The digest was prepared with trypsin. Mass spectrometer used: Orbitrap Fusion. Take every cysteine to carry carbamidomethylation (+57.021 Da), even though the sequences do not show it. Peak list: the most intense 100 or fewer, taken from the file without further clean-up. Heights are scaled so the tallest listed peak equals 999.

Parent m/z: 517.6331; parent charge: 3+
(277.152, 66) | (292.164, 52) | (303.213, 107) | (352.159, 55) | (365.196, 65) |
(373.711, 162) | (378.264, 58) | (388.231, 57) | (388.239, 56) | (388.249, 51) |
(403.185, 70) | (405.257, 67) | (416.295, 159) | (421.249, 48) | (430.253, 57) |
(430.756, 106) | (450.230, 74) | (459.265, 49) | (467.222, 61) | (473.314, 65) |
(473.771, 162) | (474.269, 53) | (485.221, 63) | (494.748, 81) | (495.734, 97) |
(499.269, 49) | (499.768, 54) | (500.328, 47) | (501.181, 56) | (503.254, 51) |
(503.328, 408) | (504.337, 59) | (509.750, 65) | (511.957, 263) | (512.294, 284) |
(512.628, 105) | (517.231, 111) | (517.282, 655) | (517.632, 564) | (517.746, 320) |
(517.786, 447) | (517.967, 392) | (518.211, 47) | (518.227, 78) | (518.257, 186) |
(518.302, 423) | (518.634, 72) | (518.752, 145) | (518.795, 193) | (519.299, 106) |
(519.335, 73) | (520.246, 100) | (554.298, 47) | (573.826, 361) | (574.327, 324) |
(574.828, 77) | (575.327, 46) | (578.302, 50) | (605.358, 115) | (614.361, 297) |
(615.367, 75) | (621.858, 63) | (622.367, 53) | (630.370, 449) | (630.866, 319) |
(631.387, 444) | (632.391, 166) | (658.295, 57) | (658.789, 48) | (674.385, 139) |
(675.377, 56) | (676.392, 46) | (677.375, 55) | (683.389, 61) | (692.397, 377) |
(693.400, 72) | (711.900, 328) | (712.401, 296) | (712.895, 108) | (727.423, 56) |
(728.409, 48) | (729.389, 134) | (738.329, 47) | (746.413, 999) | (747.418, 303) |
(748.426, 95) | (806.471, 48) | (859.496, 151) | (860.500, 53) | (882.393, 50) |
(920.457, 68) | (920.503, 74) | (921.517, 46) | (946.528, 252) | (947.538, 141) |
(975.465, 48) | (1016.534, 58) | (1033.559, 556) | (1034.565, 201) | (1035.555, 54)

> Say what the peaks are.
303.213 y2
416.295 y3
503.328 y4
631.387 y5
746.413 y6
373.711 y6++
859.496 y7
430.253 y7++
946.528 y8
473.771 y8++
1033.559 y9
573.826 y10++
630.370 y11++
711.900 y12++
292.164 b2
605.358 b5
692.397 b6
920.503 b8
614.361 y5-NH3
728.409 y6-H2O
729.389 y6-NH3
365.196 y6-NH3++
421.249 y7-H2O++
1016.534 y9-NH3
621.858 y11-NH3++
674.385 b6-H2O
511.957 precursor-NH3+++
517.632 precursor+++
277.152 internal YL
403.185 internal SSLD
474.269 y8++ isotope
512.294 precursor-NH3+++ isotope
512.628 precursor-NH3+++ 2nd isotope
517.967 precursor+++ isotope
574.327 y10++ isotope
574.828 y10++ 2nd isotope
575.327 y10++ 3rd isotope
615.367 y5-NH3 isotope
630.866 y11++ isotope
632.391 y5 isotope
693.400 b6 isotope
712.401 y12++ isotope
747.418 y6 isotope
748.426 y6 2nd isotope
860.500 y7 isotope
947.538 y8 isotope
1034.565 y9 isotope

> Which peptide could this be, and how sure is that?
1. KYLLSSLDQSLKR | 99%

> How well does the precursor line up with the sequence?
The calculated m/z is 517.6349, so the error is -3.4 ppm.

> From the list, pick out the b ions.
b2, b5, b6 and b8.